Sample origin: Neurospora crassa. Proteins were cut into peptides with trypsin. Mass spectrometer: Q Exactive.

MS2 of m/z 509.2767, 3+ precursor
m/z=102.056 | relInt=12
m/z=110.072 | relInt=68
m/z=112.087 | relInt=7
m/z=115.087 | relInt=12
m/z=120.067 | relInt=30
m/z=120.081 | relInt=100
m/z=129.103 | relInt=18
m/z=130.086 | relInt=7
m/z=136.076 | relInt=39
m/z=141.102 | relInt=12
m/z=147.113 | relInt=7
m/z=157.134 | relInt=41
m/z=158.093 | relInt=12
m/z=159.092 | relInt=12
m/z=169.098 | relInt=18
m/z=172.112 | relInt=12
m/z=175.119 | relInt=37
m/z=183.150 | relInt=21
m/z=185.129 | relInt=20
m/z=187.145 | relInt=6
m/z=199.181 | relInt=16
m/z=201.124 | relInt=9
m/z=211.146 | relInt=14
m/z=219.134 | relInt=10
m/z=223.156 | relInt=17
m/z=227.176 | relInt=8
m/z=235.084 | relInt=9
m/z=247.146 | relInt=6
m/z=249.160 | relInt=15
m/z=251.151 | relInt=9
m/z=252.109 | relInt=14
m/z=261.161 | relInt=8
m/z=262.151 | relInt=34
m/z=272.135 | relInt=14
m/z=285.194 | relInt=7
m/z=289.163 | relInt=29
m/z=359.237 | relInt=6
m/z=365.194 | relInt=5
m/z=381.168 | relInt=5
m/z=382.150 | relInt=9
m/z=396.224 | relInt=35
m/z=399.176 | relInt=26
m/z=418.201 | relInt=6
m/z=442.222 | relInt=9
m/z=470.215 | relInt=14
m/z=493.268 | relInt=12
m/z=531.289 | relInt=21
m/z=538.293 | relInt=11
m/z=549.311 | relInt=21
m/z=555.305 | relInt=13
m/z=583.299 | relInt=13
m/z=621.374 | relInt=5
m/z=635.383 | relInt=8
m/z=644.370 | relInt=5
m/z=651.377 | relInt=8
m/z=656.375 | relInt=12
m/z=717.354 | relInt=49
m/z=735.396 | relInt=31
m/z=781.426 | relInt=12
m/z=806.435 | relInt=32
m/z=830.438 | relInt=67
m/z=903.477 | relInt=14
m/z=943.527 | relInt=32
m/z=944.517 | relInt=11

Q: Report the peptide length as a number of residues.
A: Peptide length = 13 residues.

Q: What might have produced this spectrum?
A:
* LAFNHILGELENR | firm

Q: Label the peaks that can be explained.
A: 102.056 -> E immonium, 110.072 -> H immonium, 112.087 -> R-NH3 immonium, 120.081 -> F immonium, 157.134 -> a2, 158.093 -> y1-NH3, 175.119 -> y1, 185.129 -> b2, 199.181 -> int. IL-CO, 223.156 -> int. HI-CO, 227.176 -> int. IL, 251.151 -> int. HI, 252.109 -> int. NH, 272.135 -> y2-NH3, 289.163 -> y2, 365.194 -> int. NHI, 399.176 -> int. FNH, 418.201 -> y3, 470.215 -> int. AFNH, 531.289 -> y4, 555.305 -> a5, 583.299 -> b5, 717.354 -> y6, 830.438 -> y7, 943.527 -> y8

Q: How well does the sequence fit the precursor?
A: +2.2 ppm, based on a calculated m/z of 509.2756.

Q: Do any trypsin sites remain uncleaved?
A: None were missed.